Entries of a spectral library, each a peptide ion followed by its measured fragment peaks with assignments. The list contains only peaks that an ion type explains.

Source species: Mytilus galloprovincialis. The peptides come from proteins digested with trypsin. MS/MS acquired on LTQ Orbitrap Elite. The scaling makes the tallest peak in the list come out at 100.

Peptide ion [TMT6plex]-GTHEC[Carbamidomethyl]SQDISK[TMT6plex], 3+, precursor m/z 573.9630
101.070	5	Q immonium
102.055	19	E immonium
110.071	34	H immonium
133.043	14	C(cam) immonium
201.124	6	int. IS
216.099	6	int. SQ
220.075	6	int. C[Carbamidomethyl]S-CO
230.170	89	tag ion
248.070	4	int. C[Carbamidomethyl]S
267.110	4	int. HE
287.192	8	b1
331.125	4	int. SQD
360.245	18	a2
370.230	6	b2-H2O
376.276	24	y1
388.240	54	b2
407.690	8	b5²⁺
463.308	84	y2
497.304	100	a3
507.289	3	b3-H2O
525.299	93	b3
576.392	34	y3
626.346	23	a4
654.341	59	b4
691.419	30	y4
786.372	23	a5
802.451	11	y5-NH3
814.371	4	b5
819.482	5	y5
906.505	9	y6
1144.492	3	b8
Confidence: confident